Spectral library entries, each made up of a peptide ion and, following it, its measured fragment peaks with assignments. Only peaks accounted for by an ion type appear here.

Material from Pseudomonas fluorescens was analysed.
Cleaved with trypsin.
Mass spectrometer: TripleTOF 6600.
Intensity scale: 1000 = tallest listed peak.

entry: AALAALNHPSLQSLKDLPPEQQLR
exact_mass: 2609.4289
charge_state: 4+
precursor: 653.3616
x: [86.096,115.086,143.081,175.117,256.166,327.198,398.238,544.313,655.349,673.361,762.087,770.416,867.469,980.552,1095.578,1223.676,1743.968,1849.033,2355.271,2468.353]
height: [388,45,126,50,126,42,49,53,768,52,229,494,77,86,196,43,64,130,1000,482]
ann: ["Imm-L/I","a2","b2","y1","b3","b4","b5","y4","y5-H2O","y5","y20+++","y6","y7","y8","y9","y10","b17","y16","y21","y22"]
Chance of being right: 99%

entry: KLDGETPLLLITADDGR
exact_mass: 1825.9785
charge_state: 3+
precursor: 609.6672
x: [84.081,86.098,175.117,232.141,347.167,462.193,533.229,634.281,644.323,683.393,707.394,741.382,747.364,854.468,860.453,939.553,967.550,973.543,1062.611,1080.625,1193.718,1294.766]
height: [11,205,11,40,33,74,301,1000,46,19,15,15,428,243,13,11,208,13,14,129,24,48]
ann: ["Imm-K-NH3","Imm-L/I","y1","y2","y3","y4","y5","y6","b6","b13++","y13++","b7","y7","b8","y8","a9","b9","y9","b10-H2O","b10","b11","b12"]
Chance of being right: 99%

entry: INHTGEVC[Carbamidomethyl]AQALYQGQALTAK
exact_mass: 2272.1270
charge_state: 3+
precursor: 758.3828
x: [86.096,101.071,136.076,319.197,432.278,591.278,631.366,647.824,652.310,688.395,733.355,751.380,793.366,799.426,816.459,911.406,962.496,979.518,1092.605,1110.490,1163.642,1181.529,1294.613,1457.688,1954.966]
height: [118,31,43,66,36,120,38,99,64,768,36,200,60,188,425,109,33,1000,390,94,201,255,114,51,34]
ann: ["Imm-L/I","Imm-Q","Imm-Y","y3","y4","b11++","y6","b12++","b6","y7","b7-H2O","b7","b14++","y8-NH3","y8","b8","y9-NH3","y9","y10","b10","y11","b11","b12","b13","b18"]
Chance of being right: 99%